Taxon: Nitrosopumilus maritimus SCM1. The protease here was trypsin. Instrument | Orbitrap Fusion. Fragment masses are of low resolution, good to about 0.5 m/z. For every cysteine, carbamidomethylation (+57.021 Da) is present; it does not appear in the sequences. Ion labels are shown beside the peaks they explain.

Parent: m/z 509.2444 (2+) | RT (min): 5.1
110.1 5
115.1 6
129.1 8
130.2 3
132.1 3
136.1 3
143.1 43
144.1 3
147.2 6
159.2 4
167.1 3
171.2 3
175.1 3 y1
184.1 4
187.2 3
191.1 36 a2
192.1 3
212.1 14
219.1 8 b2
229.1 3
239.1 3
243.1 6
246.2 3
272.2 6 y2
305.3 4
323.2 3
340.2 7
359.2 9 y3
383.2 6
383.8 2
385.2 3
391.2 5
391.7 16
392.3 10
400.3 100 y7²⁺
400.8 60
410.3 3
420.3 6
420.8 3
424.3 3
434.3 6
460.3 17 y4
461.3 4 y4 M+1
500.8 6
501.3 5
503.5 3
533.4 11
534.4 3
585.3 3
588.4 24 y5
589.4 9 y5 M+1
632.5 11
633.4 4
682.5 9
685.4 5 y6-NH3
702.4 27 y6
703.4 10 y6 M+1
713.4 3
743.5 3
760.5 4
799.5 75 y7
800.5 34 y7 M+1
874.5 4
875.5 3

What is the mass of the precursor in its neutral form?
The value is 1016.474 Da, the product of (m/z − 1.00728) and 2.

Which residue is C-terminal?
R, arginine.

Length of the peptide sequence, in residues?
Residue count: 9.

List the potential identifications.
SMPNQTSPR
Probability: 0.99
Alternative assignments: none found